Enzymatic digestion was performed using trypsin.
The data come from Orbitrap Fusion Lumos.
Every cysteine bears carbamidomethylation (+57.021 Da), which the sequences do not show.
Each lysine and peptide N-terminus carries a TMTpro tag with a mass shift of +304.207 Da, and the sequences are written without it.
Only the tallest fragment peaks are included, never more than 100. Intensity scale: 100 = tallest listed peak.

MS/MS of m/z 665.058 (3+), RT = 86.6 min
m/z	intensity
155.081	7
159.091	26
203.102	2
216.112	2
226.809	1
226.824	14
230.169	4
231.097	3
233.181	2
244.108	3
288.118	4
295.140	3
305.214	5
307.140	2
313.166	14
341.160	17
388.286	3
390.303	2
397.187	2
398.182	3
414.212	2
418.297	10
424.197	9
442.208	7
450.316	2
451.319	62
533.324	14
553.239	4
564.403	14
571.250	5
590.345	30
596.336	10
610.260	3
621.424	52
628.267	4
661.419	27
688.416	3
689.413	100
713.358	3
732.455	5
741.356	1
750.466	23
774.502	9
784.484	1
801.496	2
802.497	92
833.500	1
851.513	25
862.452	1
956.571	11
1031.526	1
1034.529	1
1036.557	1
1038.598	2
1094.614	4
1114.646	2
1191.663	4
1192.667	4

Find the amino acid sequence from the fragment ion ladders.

The precursor is at m/z 665.058, its charge is 3+, and its neutral mass is 1992.152 Da.

Reading from the C-terminal end, the y series starts at water plus a proton (19.018):
y1 451.319: +432.301 = K(+304.21)
y2 564.403: +113.084 = L/I
y3 621.424: +57.021 = G
y4 750.466: +129.042 = E
y5 851.513: +101.047 = T
y7 1094.614: +243.101 = possibly D + Q, or E + N, or G + W
y8 1191.663: +97.049 = P
Between the last y ion and the whole peptide (MH+): 801.50 = an unresolved gap

Series: b; read from: N-terminus; start: a proton (1.007):
b1 418.297: +417.290 = L/I with the terminal +304.21
b2 533.324: +115.027 = D
b3 590.345: +57.021 = G
b4 689.413: +99.068 = V
b5 802.497: +113.084 = L/I
b7 956.571: +154.074 = possibly G + P

Across the two ladders, b 956.571 to the complement of y 1094.614: 57.02 = G
Across the two ladders, b 956.571 to the complement of y 851.513: 186.08 = W

LDGVIPGWTEGLK matches; calculated mass 1992.154 Da. Note that the steps do not separate L from I.

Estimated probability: 99%
Marked peaks:
mz,ion
155.08,int PG
159.09,W immonium
203.10,int TE-CO
216.11,int GW-CO
231.10,int TE
244.11,int GW
288.12,int TEG
305.21,whole tag
341.16,int PGW
390.30,a1
418.30,b1
442.21,int PGWT
451.32,y1
533.32,b2
564.40,y2
571.25,int PGWTE
590.35,b3
596.34,y8++
621.42,y3
628.27,int PGWTEG
661.42,a4
689.41,b4
732.46,y4-H2O
750.47,y4
774.50,a5
784.48,b5-H2O
802.50,b5
833.50,y5-H2O
851.51,y5
956.57,b7
1094.61,y7
1191.66,y8
1192.67,y8 isotope